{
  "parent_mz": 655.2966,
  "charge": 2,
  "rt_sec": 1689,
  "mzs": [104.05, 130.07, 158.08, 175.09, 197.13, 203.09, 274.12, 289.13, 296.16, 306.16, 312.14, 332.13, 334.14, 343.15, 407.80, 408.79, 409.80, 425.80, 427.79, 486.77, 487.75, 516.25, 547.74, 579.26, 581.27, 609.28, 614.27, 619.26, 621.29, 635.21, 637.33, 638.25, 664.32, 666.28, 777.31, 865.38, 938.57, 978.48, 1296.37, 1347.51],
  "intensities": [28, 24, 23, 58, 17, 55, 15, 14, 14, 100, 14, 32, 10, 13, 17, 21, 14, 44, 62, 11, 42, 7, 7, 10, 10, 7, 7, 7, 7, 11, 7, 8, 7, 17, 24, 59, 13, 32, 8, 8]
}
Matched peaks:
* 306.16 = y2
* 865.38 = y8
* 175.09 = a2
* 203.09 = b2
* 978.48 = y9
* 332.13 = b3
* 104.05 = imm M
* 777.31 = y7-NH3
* 666.28 = y6
* 289.13 = y2-NH3
* 579.26 = y5
* 581.27 = y11-NH3++
* 516.25 = b5
ID: MAEIAQSGTDMR
Estimated confidence: almost certain
Modifications: none
Mass error: -1.2 ppm
Share of listed intensity explained: 51%
Backbone bonds with an ion: 7 of 11
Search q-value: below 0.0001
From protein: Phage shock protein A (IM30), suppresses sigma54-dependent transcription (Cgl2949, Q8NLJ3)
Location: 216-227
Protein's organism: Corynebacterium glutamicum
Neutral mass: 1308.579 Da
Residues whose order the peaks leave open: M1-A2, G8-D10, M11-R12

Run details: Organism(s): Corynebacterium glutamicum ATCC 13032. The sample: strain: ATCC 13032; genotype: wild type; material: cells; medium: glucose minimal medium; time: late exponential phase; treatment: regular iron; dose: 36 µM iron. Proteins were proteolysed with trypsin. Instrument = TripleTOF 6600.